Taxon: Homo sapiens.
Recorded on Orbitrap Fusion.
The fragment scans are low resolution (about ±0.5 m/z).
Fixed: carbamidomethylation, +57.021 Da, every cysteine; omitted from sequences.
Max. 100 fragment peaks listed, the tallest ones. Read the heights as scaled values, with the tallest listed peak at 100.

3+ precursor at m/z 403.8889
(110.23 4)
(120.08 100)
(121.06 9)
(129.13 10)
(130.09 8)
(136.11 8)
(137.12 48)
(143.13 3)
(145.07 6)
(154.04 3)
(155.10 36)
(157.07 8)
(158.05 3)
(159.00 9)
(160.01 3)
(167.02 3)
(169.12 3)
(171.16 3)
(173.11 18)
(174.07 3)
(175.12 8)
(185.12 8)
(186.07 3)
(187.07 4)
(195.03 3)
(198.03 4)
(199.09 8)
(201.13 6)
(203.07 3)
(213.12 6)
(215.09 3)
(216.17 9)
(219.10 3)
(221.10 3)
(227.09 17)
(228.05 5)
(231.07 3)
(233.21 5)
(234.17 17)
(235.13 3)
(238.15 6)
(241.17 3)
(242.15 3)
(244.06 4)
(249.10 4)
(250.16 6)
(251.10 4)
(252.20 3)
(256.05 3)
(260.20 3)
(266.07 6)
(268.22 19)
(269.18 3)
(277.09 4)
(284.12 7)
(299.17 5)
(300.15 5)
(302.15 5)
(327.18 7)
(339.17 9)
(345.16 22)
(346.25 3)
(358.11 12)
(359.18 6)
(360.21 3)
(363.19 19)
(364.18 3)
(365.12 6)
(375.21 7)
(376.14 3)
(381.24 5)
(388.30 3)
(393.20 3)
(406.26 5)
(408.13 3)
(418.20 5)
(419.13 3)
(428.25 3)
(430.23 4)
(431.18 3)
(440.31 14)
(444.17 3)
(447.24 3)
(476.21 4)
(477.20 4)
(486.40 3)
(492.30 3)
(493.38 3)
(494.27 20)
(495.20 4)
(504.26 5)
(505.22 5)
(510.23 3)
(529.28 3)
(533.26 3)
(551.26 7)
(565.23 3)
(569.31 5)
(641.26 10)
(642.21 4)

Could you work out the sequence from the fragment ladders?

The 3+ precursor at m/z 403.8889 corresponds to a neutral mass of 1208.645 Da.

y ions in order from the C-terminus, measured from water plus a proton (19.018):
y? 155.10: +136.08 = residues not identified by this step
y? 268.22: +113.12 = L/I
y? 339.17: +70.95 = A
y? 440.31: +101.14 = T
y? 569.31: +129.00 = E
Intact peptide (MH+) less the final y ion: 640.34 = residues not identified by this step

Starting from a proton (1.007), the b series reads from the N-terminus:
b? 234.17: +233.16 = residues not identified by this step
b? 363.19: +129.02 = E
b? 494.27: +131.08 = M
b? 641.26: +146.99 = F

So far the sequence reads <gap 233.16>EMFETAL<gap 136.08>, with masses in place of the unread parts. L = Leu or Ile.

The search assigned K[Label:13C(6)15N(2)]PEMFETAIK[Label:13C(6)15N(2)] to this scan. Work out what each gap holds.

K[Label:13C(6)15N(2)]P weighs 233.162, for the gap of 233.16.
K[Label:13C(6)15N(2)] weighs 136.109, for the gap of 136.08.
Whole peptide: calculated 1208.645 Da, measured 1208.645.

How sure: 0.99
Fragment annotation: 120.08 is imm F, 137.12 is y1-18, 155.10 is y1, 216.17 is b2-18, 234.17 is b2, 268.22 is y2, 339.17 is y3, 345.16 is b3-18, 363.19 is b3, 364.18 is b3+i, 440.31 is y4, 494.27 is b4, 495.20 is b4+i, 569.31 is y5, 641.26 is b5, 642.21 is b5+i